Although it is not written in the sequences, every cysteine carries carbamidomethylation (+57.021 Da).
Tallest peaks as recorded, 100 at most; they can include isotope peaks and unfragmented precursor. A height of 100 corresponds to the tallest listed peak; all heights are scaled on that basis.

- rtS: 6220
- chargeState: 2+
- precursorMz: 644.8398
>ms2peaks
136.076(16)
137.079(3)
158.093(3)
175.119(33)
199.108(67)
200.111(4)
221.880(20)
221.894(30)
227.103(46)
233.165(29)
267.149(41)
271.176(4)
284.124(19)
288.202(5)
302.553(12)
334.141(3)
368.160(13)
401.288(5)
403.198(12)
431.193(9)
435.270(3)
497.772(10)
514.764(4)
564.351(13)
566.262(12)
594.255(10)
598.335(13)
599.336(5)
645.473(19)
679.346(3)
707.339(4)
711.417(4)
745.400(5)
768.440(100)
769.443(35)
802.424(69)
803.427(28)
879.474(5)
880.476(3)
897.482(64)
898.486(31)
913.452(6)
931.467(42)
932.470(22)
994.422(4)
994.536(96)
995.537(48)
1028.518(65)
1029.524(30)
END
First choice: FFPEGFYILR
Match confidence: 0.99
PTMs: none
Monoisotopic mass: 1287.6652 Da
Precursor error: -0.1 ppm
Share of listed intensity explained: 61%
Source protein: Epoxide hydrolase 2 (KK1_024872, A0A151SEM5)
Residues: 142-151
Protein's organism: Cajanus cajan
Observed mass: 1287.665 Da
Residues whose order the peaks leave open: none
Annotation: 136.076 [imm(Y)]; 137.079 [imm(Y) iso1]; 158.093 [y1-NH3]; 175.119 [y1]; 199.108 [internal PE-CO]; 200.111 [internal PE-CO iso1]; 227.103 [internal PE]; 267.149 [a2]; 271.176 [y2-NH3]; 284.124 [internal PEG]; 288.202 [y2]; 334.141 [internal EGF]; 368.160 [internal GFY]; 401.288 [y3]; 431.193 [internal FPEG]; 497.772 [y8 2+]; 564.351 [y4]; 594.255 [internal PEGFY]; 707.339 [internal PEGFYI]; 711.417 [y5]; 768.440 [y6]; 769.443 [y6 iso1]; 879.474 [y7-H2O]; 880.476 [y7-H2O iso1]; 897.482 [y7]; 898.486 [y7 iso1]; 994.536 [y8]; 995.537 [y8 iso1]

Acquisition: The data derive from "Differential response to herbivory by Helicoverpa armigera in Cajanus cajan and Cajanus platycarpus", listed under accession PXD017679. The origin of the sample is Cajanus cajan. Conditions of this sample: material: leaf. Enzymatic digestion was performed using trypsin. Spectra were acquired on Q Exactive HF.